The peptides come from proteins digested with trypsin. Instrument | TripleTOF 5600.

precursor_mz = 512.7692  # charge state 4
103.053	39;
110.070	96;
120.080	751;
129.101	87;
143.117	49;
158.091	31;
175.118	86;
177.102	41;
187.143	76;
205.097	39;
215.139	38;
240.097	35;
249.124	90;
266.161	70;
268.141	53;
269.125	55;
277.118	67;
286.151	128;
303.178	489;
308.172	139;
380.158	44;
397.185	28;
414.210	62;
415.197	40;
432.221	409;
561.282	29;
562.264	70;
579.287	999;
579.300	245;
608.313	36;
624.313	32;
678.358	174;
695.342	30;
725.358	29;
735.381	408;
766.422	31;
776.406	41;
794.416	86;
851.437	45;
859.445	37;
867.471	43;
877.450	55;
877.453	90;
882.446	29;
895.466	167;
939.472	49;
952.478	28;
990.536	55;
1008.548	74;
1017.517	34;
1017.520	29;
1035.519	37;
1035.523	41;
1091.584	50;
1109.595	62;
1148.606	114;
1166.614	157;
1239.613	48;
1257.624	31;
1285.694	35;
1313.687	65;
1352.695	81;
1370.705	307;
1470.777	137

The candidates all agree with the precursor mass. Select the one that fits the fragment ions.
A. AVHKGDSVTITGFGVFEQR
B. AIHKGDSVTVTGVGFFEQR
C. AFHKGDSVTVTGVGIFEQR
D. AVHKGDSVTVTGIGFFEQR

Candidate A, AVHKGDSVTITGFGVFEQR. Compare the matched b and y ions: 18 for A, 10 for B, 5 for C and 11 for D.

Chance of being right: 0.99
Ions assigned: y(1)+ 175.118; y(2)+ 303.178; y(3)+ 432.221; y(4)+ 579.287; y(5)+ 678.358; y(6)+ 735.381; y(7)+ 882.446; y(8)+ 939.472; b(3)+ 308.172; b(6)+ 608.313; b(7)+ 695.342; b(8)+ 794.416; b(9)+ 895.466; b(10)+ 1008.548; b(11)+ 1109.595; b(12)+ 1166.614; b(13)+ 1313.687; b(14)+ 1370.705; y(1)-NH3+ 158.091; y(2)-NH3+ 286.151; y(3)-H2O+ 414.210; y(3)-NH3+ 415.197; y(4)-H2O+ 561.282; y(4)-NH3+ 562.264; b(8)-H2O+ 776.406; b(9)-H2O+ 877.453; b(10)-H2O+ 990.536; b(11)-H2O+ 1091.584; b(12)-H2O+ 1148.606; b(14)-H2O+ 1352.695; a(2)+ 143.117; a(8)+ 766.422; a(9)+ 867.471; a(13)+ 1285.694; int(GF-CO) 177.102; int(TI-CO) 187.143; int(GF) 205.097; int(TI) 215.139; int(FE-CO) 249.124; int(HK) 266.161; int(FE) 277.118; Imm-H 110.070; Imm-F 120.080